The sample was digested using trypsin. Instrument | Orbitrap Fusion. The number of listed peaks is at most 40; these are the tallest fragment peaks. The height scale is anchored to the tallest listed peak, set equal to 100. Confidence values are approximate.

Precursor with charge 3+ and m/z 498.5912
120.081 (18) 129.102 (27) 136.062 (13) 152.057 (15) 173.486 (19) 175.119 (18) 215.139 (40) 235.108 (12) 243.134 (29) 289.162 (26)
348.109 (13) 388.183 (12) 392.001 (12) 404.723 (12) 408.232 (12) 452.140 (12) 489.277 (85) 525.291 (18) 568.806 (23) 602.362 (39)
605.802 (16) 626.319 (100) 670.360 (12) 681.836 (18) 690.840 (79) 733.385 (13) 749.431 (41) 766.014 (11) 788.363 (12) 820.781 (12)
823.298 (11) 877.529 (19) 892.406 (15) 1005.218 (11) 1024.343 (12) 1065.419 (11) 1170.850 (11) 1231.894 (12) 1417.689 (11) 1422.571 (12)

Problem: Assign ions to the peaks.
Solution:
mz,ion
175.119,y1
289.162,y3
489.277,y5
602.362,y6
749.431,y7
877.529,y8
525.291,y10^2
568.806,y11^2
626.319,y12^2
690.840,y13^2
243.134,b2
892.406,b8
681.836,y13-H2O^2
215.139,a2
388.183,internal SGDK
120.081,imm F

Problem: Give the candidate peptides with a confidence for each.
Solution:
1. IEDSGDKFISIGGR | almost certain, 99%

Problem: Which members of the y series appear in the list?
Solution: y1, y3, y5, y6, y7, y8, y10, y11, y12 and y13.